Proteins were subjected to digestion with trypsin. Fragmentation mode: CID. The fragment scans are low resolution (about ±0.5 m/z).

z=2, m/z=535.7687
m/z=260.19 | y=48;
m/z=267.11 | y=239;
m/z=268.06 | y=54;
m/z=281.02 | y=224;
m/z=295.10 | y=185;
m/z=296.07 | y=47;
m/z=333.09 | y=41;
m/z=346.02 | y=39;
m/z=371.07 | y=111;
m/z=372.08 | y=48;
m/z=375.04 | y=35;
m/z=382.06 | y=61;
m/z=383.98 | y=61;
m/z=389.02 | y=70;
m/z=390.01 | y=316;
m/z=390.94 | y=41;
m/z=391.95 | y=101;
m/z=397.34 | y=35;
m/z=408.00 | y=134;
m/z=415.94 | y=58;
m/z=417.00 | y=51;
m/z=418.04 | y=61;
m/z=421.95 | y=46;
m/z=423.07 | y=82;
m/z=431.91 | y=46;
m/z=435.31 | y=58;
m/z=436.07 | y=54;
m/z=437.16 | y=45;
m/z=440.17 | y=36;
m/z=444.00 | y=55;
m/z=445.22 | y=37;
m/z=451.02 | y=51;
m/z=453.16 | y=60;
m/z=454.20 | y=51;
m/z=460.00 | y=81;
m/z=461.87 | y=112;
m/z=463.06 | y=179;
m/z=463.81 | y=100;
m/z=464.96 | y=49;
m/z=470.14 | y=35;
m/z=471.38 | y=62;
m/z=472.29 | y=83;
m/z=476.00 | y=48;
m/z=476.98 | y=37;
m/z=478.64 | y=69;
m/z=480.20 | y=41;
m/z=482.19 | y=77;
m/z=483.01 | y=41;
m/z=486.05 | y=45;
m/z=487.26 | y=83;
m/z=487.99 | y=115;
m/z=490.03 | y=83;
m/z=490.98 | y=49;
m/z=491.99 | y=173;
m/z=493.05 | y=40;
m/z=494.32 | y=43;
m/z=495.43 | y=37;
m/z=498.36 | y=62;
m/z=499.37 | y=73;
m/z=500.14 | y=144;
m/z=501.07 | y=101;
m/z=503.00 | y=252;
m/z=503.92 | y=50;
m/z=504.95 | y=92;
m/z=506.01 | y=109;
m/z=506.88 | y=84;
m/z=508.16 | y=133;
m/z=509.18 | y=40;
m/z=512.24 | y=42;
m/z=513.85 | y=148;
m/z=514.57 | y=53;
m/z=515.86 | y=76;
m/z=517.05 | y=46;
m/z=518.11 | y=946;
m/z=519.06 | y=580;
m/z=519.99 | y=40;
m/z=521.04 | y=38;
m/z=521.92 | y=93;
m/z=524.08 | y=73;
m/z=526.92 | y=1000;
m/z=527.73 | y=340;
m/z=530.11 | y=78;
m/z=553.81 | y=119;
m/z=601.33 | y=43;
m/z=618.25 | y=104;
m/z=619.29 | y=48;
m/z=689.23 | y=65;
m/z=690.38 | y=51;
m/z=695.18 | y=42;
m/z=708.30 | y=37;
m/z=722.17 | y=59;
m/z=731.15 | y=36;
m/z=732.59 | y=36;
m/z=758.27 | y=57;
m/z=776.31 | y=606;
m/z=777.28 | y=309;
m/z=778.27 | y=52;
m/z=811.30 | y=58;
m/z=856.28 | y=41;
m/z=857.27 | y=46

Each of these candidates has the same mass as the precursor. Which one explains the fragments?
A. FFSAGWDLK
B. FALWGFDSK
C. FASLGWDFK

A, i.e. FFSAGWDLK.

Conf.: 99%
Peak labels: 260.19 y2+ | 281.02 y4++ | 618.25 y5+ | 689.23 y6+ | 776.31 y7+ | 295.10 b2+ | 382.06 b3+ | 453.16 b4+ | 811.30 b7+ | 267.11 a2+ | 526.92 parent-H2O++ | 619.29 y5+ isotope | 777.28 y7+ isotope